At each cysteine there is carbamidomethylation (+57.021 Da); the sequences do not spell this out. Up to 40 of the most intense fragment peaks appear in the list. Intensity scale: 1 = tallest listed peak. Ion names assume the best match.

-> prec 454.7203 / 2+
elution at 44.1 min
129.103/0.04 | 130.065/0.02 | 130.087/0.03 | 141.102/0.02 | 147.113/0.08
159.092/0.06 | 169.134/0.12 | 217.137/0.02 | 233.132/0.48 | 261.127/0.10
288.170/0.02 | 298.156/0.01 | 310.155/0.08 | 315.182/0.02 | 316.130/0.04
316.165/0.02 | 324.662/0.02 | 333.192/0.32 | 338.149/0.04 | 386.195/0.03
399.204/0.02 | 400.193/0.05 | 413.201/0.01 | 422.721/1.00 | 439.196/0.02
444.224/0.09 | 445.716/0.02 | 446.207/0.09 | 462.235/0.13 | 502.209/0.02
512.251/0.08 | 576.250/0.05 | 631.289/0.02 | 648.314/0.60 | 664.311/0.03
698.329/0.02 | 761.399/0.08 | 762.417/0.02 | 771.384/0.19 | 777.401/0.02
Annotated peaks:
- 422.72: p-64^2
- 648.31: y4
- 233.13: a2
- 333.19: y2
- 462.24: y3
- 261.13: b2
- 444.22: y3-18
- 446.21: p-17^2
- 512.25: b4-64
- 761.40: y5
- 147.11: y1
- 159.09: imm. W
- 576.25: b4
- 129.10: y1-18
- 316.13: internal-WE
- 130.09: y1-17
- 316.17: y2-17
- 502.21: internal-WEW
- 324.66: y4^2
- 698.33: b5-64
- 315.18: y2-18
- 631.29: y4-17
- 445.72: p-18^2
Candidate: M[Oxidation]IWEWK [99%]
Modifications: oxidation on M1; Elemental formula: C44H61N9O10S; Observed mass: 907.426 Da

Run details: Sample origin: Homo sapiens. The sample was digested using trypsin. Note that fragmentation was by HCD.